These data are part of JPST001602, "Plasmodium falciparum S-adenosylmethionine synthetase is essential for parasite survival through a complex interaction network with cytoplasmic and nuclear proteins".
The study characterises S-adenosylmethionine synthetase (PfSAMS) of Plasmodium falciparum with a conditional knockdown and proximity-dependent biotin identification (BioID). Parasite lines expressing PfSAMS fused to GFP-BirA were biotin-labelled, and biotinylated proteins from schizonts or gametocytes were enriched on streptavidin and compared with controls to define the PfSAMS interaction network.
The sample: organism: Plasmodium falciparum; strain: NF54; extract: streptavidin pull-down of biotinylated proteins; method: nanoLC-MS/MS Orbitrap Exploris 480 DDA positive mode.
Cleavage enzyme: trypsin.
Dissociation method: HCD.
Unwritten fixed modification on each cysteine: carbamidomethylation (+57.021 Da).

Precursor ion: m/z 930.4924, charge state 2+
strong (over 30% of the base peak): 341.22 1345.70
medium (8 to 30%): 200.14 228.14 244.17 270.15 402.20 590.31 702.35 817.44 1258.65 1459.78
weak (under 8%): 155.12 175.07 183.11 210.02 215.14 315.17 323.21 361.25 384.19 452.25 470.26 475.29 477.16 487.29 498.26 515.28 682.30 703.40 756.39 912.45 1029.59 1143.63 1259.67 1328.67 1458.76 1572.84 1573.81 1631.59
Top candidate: SSINISDNVINIDNTLK
Estimated confidence: near certain, 99%
Alternatives: -
Modifications: none
Molecular formula: C78H134N22O30
Explained intensity: 76%
Bonds covered: 11 of 16
Order not fixed by the main ion series: I3-N4, V9-I10, T15-K17
Ion assignments:
175.07 b2
200.14 internal-IN-CO
215.14 internal-TL
228.14 internal-IN
270.15 b3-H2O
315.17 internal-SIN
341.22 internal-INI
361.25 y3
402.20 b4
475.29 y4
487.29 a5
498.26 b5-NH3
515.28 b5
590.31 y5
703.40 y6
817.44 y7
1029.59 y9
1143.63 y10
1258.65 y11
1328.67 y12-NH3
1345.70 y12
1458.76 y13